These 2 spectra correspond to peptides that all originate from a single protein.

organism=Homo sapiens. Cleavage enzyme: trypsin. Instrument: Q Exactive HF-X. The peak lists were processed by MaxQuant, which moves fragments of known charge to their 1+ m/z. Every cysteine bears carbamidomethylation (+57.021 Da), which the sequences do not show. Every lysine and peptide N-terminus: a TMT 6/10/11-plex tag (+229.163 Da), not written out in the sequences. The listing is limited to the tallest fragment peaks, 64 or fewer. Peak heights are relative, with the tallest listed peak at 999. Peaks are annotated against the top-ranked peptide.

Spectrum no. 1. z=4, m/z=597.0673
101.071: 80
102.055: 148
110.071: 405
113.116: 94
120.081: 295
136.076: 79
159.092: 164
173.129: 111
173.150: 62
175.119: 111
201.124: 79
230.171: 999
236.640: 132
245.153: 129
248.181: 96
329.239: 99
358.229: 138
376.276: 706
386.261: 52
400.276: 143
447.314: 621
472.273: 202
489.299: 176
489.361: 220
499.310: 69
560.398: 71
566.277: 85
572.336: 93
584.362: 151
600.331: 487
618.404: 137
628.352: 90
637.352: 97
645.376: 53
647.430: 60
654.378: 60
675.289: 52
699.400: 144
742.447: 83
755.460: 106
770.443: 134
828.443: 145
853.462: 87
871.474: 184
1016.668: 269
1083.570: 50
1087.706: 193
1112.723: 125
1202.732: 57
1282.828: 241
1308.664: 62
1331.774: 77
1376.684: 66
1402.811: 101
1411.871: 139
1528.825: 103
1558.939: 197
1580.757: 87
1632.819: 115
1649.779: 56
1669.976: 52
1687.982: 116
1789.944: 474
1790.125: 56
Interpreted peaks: 376.276 -> y1 +K | 447.314 -> y2 +A | 560.398 -> y3 +L | 647.430 -> y4 +S | 329.239 -> b1 +V | 400.276 -> b2 +A | 584.362 -> b4 +PS | 770.443 -> b5 +W | 1083.570 -> b8 +PES | 1580.757 -> b13 | 1376.684 -> b11-18 | 1649.779 -> b14-18 | 742.447 -> a5 | 102.055 -> imm E | 110.071 -> imm H | 159.092 -> imm W | 230.171 -> tag ion
Top candidate: VAPSWPESHSSADSASLAK (very strong, 99%)

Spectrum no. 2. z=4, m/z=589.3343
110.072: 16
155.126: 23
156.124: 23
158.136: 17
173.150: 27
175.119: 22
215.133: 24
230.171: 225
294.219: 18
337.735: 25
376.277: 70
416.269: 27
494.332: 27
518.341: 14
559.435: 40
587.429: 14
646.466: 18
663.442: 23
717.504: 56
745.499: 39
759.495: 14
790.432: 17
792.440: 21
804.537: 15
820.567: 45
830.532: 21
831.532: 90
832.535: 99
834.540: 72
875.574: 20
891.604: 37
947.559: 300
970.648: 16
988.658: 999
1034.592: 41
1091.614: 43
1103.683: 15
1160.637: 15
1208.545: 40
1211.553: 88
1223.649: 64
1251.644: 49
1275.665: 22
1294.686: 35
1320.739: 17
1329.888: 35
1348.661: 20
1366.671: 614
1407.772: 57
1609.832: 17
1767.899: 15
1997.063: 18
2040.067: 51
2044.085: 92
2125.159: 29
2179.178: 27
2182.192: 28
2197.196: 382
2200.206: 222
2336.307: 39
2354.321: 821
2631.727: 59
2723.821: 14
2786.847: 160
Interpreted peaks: 376.277 -> y1 +K | 820.567 -> y3 +SK | 891.604 -> y4 +A | 988.658 -> y5 +P | 1103.683 -> y6 +D | 1320.739 -> y8 +GC | 1407.772 -> y9 +S | 1609.832 -> y11 +SD | 1767.899 -> y13 +SA | 587.429 -> b1 +K | 294.219 -> b1(2+) | 337.735 -> b2(2+) +S | 745.499 -> b3 +A | 832.535 -> b4 +S | 947.559 -> b5 +D | 1034.592 -> b6 +S | 1091.614 -> b7 +G | 1251.644 -> b8 +C | 1366.671 -> b9 +D | 970.648 -> y5-18 | 1348.661 -> b9-18 | 559.435 -> a1 | 646.466 -> a2 | 717.504 -> a3 | 804.537 -> a4 | 1223.649 -> a8 | 2354.321 -> parent | 230.171 -> tag ion
Top candidate: KSASDSGCDPASKK (very strong, 99%)

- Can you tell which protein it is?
  Lysine-specific demethylase 3B (KDM3B, Q7LBC6).